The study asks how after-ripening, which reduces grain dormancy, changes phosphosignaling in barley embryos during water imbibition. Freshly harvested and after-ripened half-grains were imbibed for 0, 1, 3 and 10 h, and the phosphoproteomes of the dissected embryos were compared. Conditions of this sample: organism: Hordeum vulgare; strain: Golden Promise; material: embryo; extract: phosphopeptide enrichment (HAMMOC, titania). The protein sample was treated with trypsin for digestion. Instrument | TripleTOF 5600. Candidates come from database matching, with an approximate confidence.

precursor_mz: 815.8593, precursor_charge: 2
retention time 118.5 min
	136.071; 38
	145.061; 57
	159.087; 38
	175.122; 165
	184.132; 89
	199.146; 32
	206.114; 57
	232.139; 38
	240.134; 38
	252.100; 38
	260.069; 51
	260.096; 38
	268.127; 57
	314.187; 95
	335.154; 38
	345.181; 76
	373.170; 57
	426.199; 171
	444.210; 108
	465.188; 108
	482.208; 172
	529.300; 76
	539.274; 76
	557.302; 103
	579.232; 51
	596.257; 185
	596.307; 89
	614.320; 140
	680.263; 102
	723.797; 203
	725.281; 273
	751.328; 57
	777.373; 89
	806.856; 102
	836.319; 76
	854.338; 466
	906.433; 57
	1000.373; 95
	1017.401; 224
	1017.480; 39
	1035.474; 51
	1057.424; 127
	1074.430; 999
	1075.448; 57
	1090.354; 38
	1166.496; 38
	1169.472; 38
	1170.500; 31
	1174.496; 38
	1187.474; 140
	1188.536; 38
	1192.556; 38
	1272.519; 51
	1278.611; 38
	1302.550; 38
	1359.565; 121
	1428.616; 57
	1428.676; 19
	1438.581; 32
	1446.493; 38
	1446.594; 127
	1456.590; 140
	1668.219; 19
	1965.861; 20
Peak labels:
175.12 y1 +R
482.21 y3 +C[Trioxidation]R
596.26 y4 +N
854.34 y6 +EE
1017.40 y7 +Y
1074.43 y8 +G
1302.55 y10 +DL
1359.57 y11 +G
1446.59 y12 +S
723.80 y12^2
444.21 b5
557.30 b6 +L
614.32 b7 +G
777.37 b8 +Y
906.43 b9 +E
1035.47 b10 +E
1456.59 b13 +NC[Trioxidation]R
465.19 y3-NH3
579.23 y4-NH3
836.32 y6-H2O
1000.37 y7-NH3
1170.50 y9-NH3
426.20 b5-H2O
539.27 b6-H2O
596.31 b7-H2O
1438.58 b13-H2O
529.30 a6
1428.62 a13
806.86 p-H2O^2
145.06 SG internal
373.17 LSGD internal
Top hit: ALSGDLGYEENC[Trioxidation]RR
Match probability: 0.90
PTMs: trioxidation on C12 | Formula: C64H103N21O27S | Calculated mass: 1629.7053 Da | Mass error: -0.8 ppm | Bonds covered: 11 of 13 | Observed mass: 1629.704 Da